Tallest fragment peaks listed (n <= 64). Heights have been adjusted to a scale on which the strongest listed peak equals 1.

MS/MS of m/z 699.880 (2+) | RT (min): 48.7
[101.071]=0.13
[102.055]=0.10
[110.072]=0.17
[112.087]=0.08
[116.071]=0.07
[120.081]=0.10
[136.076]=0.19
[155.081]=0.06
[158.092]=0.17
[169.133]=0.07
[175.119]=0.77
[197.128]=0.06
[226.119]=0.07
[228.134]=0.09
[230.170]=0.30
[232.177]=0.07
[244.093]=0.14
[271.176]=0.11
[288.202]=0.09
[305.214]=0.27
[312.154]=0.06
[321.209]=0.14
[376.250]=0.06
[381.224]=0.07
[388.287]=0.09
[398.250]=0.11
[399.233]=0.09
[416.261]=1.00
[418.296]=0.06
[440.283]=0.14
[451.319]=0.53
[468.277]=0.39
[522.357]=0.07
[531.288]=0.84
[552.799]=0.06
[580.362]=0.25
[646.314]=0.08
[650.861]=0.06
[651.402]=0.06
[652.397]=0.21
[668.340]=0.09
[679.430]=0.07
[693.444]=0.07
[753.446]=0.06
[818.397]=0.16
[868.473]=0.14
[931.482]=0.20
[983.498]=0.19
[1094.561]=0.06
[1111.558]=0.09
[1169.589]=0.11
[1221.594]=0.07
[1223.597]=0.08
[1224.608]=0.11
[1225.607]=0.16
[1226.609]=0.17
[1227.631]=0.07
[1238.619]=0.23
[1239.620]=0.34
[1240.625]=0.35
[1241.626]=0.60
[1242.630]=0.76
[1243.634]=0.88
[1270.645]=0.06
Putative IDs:
#1 [+304.2071]-YLATDDQIR 99%
Intensity explained: 44% | Precursor neutral mass: 1397.745 Da | Order not shown by the fragments: none
Assignments: 175.119 (y(1)), 288.202 (y(2)), 416.261 (y(3)), 531.288 (y(4)), 646.314 (y(5)), 818.397 (y(7)), 931.482 (y(8)), 468.277 (b(1)), 652.397 (b(3)), 753.446 (b(4)), 868.473 (b(5)), 983.498 (b(6)), 1111.558 (b(7)), 158.092 (y(1)-NH3), 271.176 (y(2)-NH3), 398.250 (y(3)-H2O), 399.233 (y(3)-NH3), 440.283 (a(1)), 101.071 (immonium Q), 112.087 (immonium R-NH3), 136.076 (immonium Y), 305.214 (intact tag)

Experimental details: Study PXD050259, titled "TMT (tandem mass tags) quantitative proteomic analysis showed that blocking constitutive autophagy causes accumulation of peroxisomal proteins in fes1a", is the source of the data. The material is from Arabidopsis thaliana. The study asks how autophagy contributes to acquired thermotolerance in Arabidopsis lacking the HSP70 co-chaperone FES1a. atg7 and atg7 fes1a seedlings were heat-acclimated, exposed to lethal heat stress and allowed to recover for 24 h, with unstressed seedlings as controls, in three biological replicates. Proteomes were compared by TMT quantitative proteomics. Conditions of this sample: material: seedlings; medium: MS solid medium. Proteins were proteolysed with trypsin. How were the spectra acquired? On Q Exactive HF, using HCD.